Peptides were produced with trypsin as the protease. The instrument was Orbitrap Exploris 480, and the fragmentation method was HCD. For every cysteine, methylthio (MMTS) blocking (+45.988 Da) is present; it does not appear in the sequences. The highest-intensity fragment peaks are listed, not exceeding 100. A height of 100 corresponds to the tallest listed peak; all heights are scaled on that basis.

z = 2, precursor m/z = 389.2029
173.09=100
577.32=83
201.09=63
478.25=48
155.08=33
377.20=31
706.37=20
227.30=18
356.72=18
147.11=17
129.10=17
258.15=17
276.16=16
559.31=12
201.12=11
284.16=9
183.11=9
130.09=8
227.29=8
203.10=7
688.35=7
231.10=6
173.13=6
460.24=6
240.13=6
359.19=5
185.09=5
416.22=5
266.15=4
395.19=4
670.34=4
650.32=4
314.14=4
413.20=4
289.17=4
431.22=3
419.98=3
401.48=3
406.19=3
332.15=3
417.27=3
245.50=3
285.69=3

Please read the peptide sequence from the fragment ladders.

Neutral precursor mass: 776.391 Da, from m/z 389.2029 at charge 2+.

With water plus a proton (19.018) as the starting point, the y ladder from the C-terminus reads:
y1 147.11: +128.09 = K
y2 276.16: +129.05 = E
y3 377.20: +101.04 = T
y4 478.25: +101.05 = T
y5 577.32: +99.07 = V
y6 706.37: +129.05 = E
How far from the last y ion to MH+? 71.03 = A

The matching sequence is AEVTTEK, which has a calculated mass of 776.392 Da.

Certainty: 0.99
Fragment annotation: 173.09 (a2), 577.32 (y5), 201.09 (b2), 478.25 (y4), 377.20 (y3), 706.37 (y6), 147.11 (y1), 129.10 (y1-H2O), 258.15 (y2-H2O), 276.16 (y2), 559.31 (y5-H2O), 201.12 (int(VT)), 183.11 (int(VT-H2O)), 130.09 (y1-NH3), 203.10 (int(TT)), 688.35 (y6-H2O), 231.10 (int(TE)), 173.13 (int(VT-CO)), 460.24 (y4-H2O), 359.19 (y3-H2O), 185.09 (int(TT-H2O)), 314.14 (int(TTE-H2O)), 289.17 (y5++), 431.22 (int(EVTT)), 332.15 (int(TTE))